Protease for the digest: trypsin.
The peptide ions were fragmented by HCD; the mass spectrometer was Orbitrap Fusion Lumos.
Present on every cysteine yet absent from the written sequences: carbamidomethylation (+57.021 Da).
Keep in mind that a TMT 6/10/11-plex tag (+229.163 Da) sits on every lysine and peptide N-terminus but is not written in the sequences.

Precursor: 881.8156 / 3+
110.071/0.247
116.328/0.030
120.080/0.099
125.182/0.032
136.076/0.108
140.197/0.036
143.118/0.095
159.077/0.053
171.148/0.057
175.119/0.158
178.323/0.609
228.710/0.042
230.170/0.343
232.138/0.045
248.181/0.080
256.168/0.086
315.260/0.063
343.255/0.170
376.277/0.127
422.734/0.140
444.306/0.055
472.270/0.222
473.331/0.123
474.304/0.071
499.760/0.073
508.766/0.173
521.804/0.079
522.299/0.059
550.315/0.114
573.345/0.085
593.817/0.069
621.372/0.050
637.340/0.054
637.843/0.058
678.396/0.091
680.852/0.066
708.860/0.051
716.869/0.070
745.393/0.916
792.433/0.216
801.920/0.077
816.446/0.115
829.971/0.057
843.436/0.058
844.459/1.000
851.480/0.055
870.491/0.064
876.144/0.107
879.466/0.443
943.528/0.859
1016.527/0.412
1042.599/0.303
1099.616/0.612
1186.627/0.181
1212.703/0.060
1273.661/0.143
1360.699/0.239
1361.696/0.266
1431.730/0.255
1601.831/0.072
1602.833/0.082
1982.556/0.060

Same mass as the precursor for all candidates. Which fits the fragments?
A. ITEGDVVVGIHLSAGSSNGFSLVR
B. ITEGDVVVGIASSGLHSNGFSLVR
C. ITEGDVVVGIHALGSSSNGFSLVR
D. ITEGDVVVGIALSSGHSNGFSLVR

It is B, ITEGDVVVGIASSGLHSNGFSLVR. Tally of matched b and y ions: 17 for A, 25 for B, 17 for C and 21 for D.

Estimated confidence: 0.99
Fragment ions:
| m/z | ion |
|---|---|
| 110.071 | Imm-H |
| 120.080 | Imm-F |
| 159.077 | int. AS |
| 175.119 | y1 |
| 230.170 | intact tag |
| 256.168 | int. VVG |
| 315.260 | a1 |
| 343.255 | b1 |
| 444.306 | b2 |
| 474.304 | y4 |
| 499.760 | y9-H2O²⁺ |
| 508.766 | y9²⁺ |
| 573.345 | b3 |
| 593.817 | y11²⁺ |
| 621.372 | y5 |
| 637.340 | y12²⁺ |
| 637.843 | y12²⁺ 13C |
| 678.396 | y6 |
| 680.852 | y13²⁺ |
| 745.393 | b5 |
| 792.433 | y7 |
| 844.459 | b6 |
| 876.144 | parent-NH3³⁺ |
| 879.466 | y8 |
| 943.528 | b7 |
| 1016.527 | y9 |
| 1042.599 | b8 |
| 1099.616 | b9 |
| 1186.627 | y11 |
| 1212.703 | b10 |
| 1273.661 | y12 |
| 1360.699 | y13 |
| 1361.696 | y13 13C |
| 1431.730 | y14 |
| 1601.831 | y16 |
| 1602.833 | y16 13C |